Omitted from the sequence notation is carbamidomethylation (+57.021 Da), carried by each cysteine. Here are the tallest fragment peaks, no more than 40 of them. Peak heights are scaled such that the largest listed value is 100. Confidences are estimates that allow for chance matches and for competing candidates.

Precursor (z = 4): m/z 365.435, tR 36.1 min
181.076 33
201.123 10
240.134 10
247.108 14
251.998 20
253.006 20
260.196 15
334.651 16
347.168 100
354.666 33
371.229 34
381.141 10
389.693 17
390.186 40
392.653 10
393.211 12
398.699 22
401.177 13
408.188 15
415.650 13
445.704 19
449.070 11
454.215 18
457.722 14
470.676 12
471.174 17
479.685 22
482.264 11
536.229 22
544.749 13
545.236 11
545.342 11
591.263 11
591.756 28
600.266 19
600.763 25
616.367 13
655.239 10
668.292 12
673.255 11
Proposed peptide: not identified
Precursor neutral mass: 1457.711 Da

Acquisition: Peptides were generated by digestion with trypsin. Tandem mass spectra were obtained on Q Exactive by means of HCD fragmentation.